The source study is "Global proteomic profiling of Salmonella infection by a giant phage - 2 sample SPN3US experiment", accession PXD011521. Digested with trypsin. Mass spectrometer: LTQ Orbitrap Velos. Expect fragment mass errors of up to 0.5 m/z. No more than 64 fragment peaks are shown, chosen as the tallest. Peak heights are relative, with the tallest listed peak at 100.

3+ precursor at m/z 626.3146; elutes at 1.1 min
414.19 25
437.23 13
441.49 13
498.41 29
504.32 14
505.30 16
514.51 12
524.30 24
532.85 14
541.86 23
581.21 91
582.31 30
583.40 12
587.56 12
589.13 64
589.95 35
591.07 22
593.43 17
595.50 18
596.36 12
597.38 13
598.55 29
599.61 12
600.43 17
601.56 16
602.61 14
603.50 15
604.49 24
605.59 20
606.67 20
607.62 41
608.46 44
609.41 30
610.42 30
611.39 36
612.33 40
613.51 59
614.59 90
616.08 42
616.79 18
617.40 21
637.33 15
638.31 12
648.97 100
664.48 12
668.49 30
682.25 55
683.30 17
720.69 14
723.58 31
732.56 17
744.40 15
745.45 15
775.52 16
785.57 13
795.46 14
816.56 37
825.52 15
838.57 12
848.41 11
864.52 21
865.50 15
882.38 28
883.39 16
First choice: VQGEPVSGQLSLTGSFDR (0.99)
Molecular formula: C80H129N23O29
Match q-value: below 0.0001
Order not fixed by the main ion series: V1-Q2, G3-E4, P5-S11, G14-S15, F16-R18
What each peak is:
  437.23 y3 +FDR
  581.21 y5 +GS
  682.25 y6 +T
  732.56 y14^2+
  825.52 y16^2+ +GE
  414.19 b4
  541.86 b11^2+
  648.97 b13^2+ +LT
  668.49 b14-H2O^2+
  498.41 y9^2+ or b10^2+
  882.38 y8 or b9
  582.31 y5 M+1
  683.30 y6 M+1